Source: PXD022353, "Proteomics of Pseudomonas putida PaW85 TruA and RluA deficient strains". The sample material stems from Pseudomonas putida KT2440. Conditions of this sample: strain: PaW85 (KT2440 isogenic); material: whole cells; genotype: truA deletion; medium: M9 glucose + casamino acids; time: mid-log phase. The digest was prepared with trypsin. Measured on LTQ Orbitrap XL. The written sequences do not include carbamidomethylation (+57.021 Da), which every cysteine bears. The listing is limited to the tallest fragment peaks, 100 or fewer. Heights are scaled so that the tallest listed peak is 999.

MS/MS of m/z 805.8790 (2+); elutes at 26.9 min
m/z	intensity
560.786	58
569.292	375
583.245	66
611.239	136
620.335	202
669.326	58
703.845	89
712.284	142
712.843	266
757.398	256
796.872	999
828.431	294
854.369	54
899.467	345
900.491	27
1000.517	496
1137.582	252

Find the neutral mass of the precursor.
1609.743 Da, found by subtracting 1.00728 from the m/z and multiplying the difference by 2.

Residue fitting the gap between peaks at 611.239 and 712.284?
The observed gap, 101.045, agrees with the residue mass of threonine (T), 101.048.

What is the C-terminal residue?
R, that is, arginine.

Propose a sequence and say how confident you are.
GESAEHTAAHTTATAR
Confidence in the match: 0.99
Competing matches: nothing close

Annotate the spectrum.
560.786 y11-NH3(2+)
569.292 y11(2+)
583.245 a6
611.239 b6
620.335 y6
669.326 y13(2+)
703.845 y14-H2O(2+)
712.284 b7
712.843 y14(2+)
757.398 y7
796.872 parent-H2O(2+)
828.431 y8
854.369 b9
899.467 y9
1000.517 y10
1137.582 y11

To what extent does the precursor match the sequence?
With a calculated m/z of 805.8795, the error comes to -0.6 ppm.